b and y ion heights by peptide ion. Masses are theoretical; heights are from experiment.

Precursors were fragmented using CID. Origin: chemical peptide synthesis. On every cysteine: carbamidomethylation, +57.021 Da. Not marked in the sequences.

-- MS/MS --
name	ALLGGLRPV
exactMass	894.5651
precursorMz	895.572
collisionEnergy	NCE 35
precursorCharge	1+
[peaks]
Mz 298.213 Int 0.5 b3
Mz 355.234 Int 1.1 b4
Mz 371.240 Int 1.8 y3
Mz 412.255 Int 10.7 b5
Mz 484.324 Int 1.1 y4
Mz 525.340 Int 10.9 b6
Mz 541.346 Int 2.4 y5
Mz 598.367 Int 4.9 y6
Mz 681.441 Int 100.0 b7
Mz 711.451 Int 4.8 y7
Mz 778.493 Int 7.4 b8
Mz 824.535 Int 1.2 y8

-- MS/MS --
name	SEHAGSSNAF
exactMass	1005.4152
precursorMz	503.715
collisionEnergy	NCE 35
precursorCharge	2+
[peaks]
Mz 166.086 Int 39.2 y1
Mz 217.082 Int 1.7 b2
Mz 237.123 Int 15.0 y2
Mz 328.635 Int 0.2 b7^2
Mz 351.166 Int 2.7 y3
Mz 354.141 Int 3.8 b3
Mz 385.657 Int 6.3 b8^2
Mz 421.175 Int 95.9 b9^2
Mz 425.178 Int 4.1 b4
Mz 438.198 Int 3.7 y4
Mz 460.199 Int 0.5 y9^2
Mz 482.199 Int 4.7 b5
Mz 525.230 Int 1.4 y5
Mz 569.231 Int 6.8 b6
Mz 582.252 Int 3.1 y6
Mz 653.289 Int 2.6 y7
Mz 656.263 Int 3.5 b7
Mz 770.306 Int 23.3 b8
Mz 790.348 Int 3.0 y8
Mz 841.344 Int 100.0 b9
Mz 919.390 Int 0.1 y9

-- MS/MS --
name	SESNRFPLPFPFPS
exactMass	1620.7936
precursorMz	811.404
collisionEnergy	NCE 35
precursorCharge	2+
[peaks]
Mz 304.114 Int 0.1 b3
Mz 350.171 Int 1.5 y3
Mz 418.157 Int 0.3 b4
Mz 447.224 Int 35.2 y4
Mz 466.235 Int 0.1 b8^2
Mz 514.762 Int 0.6 b9^2
Mz 574.258 Int 13.2 b5
Mz 588.296 Int 2.4 b10^2
Mz 594.292 Int 4.0 y5
Mz 602.829 Int 0.8 y10^2
Mz 636.822 Int 5.5 b11^2
Mz 659.851 Int 0.6 y11^2
Mz 691.345 Int 85.0 y6
Mz 703.367 Int 10.8 y12^2
Mz 710.356 Int 38.1 b12^2
Mz 721.326 Int 30.5 b6
Mz 758.883 Int 13.4 b13^2
Mz 767.888 Int 0.3 y13^2
Mz 804.429 Int 2.5 y7
Mz 818.379 Int 0.7 b7
Mz 901.482 Int 26.5 y8
Mz 931.463 Int 100.0 b8
Mz 1028.516 Int 3.8 b9
Mz 1048.550 Int 11.3 y9
Mz 1175.584 Int 95.4 b10
Mz 1204.651 Int 2.4 y10
Mz 1272.637 Int 1.4 b11
Mz 1318.694 Int 0.8 y11
Mz 1405.726 Int 2.0 y12
Mz 1419.706 Int 29.7 b12

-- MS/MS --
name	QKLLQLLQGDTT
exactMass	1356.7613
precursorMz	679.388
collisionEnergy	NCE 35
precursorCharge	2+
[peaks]
Mz 221.113 Int 9.3 y2
Mz 257.161 Int 2.0 b2
Mz 336.140 Int 1.6 y3
Mz 362.739 Int 0.5 b6^2
Mz 370.245 Int 9.9 b3
Mz 393.162 Int 8.4 y4
Mz 419.281 Int 1.9 b7^2
Mz 483.311 Int 24.4 b8^2
Mz 483.329 Int 24.4 b4
Mz 511.821 Int 2.0 b9^2
Mz 521.220 Int 88.6 y5
Mz 569.335 Int 39.2 b10^2
Mz 611.388 Int 100.0 b5
Mz 615.359 Int 2.8 y11^2
Mz 619.859 Int 49.1 b11^2
Mz 634.304 Int 81.9 y6
Mz 724.472 Int 29.2 b6
Mz 747.388 Int 67.0 y7
Mz 837.556 Int 54.9 b7
Mz 875.447 Int 52.7 y8
Mz 965.614 Int 54.5 b8
Mz 988.531 Int 15.5 y9
Mz 1022.636 Int 5.9 b9
Mz 1101.615 Int 16.7 y10
Mz 1137.663 Int 25.5 b10
Mz 1229.710 Int 0.9 y11
Mz 1238.710 Int 1.0 b11

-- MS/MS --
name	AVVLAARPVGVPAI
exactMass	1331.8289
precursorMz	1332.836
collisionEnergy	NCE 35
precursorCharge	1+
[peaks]
Mz 383.265 Int 3.5 b4
Mz 454.302 Int 7.7 b5
Mz 456.282 Int 0.9 y5
Mz 525.340 Int 12.4 b6
Mz 652.403 Int 13.9 y7
Mz 681.441 Int 100.0 b7
Mz 778.493 Int 8.7 b8
Mz 808.504 Int 14.0 y8
Mz 877.562 Int 16.8 b9
Mz 879.541 Int 20.0 y9
Mz 934.583 Int 34.8 b10
Mz 950.578 Int 26.6 y10
Mz 1033.652 Int 58.4 b11
Mz 1063.662 Int 11.3 y11
Mz 1130.704 Int 9.5 b12
Mz 1162.731 Int 9.2 y12
Mz 1201.742 Int 47.1 b13
Mz 1261.799 Int 3.9 y13